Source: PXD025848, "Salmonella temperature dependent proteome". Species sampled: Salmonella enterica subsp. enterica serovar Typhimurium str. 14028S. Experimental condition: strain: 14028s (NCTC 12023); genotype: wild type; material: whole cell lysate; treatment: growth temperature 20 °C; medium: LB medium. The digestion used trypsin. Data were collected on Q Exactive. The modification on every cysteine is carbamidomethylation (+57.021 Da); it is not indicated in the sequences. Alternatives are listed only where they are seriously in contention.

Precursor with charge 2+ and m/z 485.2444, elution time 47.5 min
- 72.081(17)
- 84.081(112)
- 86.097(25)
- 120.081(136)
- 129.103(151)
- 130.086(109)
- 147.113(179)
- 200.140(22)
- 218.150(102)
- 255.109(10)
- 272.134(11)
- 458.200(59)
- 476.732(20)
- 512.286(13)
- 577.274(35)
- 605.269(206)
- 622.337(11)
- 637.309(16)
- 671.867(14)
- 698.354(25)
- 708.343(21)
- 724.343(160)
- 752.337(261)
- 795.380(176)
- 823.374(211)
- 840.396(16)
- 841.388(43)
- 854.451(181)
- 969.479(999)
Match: DRGEFFAK - 0.99
Calculated mass: 968.4716 Da; Precursor error: +2.7 ppm; Backbone bonds with an ion: 6 of 7; Observed mass: 968.474 Da; Order taken from the database: G3-E4
Identified fragments: 147.11 is y1 | 218.15 is y2 | 512.29 is y4 | 698.35 is y6 | 854.45 is y7 | 272.13 is b2 | 458.20 is b4 | 605.27 is b5 | 752.34 is b6 | 823.37 is b7 | 129.10 is y1-H2O | 130.09 is y1-NH3 | 200.14 is y2-H2O | 255.11 is b2-NH3 | 577.27 is a5 | 724.34 is a6 | 795.38 is a7 | 476.73 is precursor-NH3++ | 969.48 is precursor | 84.08 is K-NH3 immonium | 120.08 is F immonium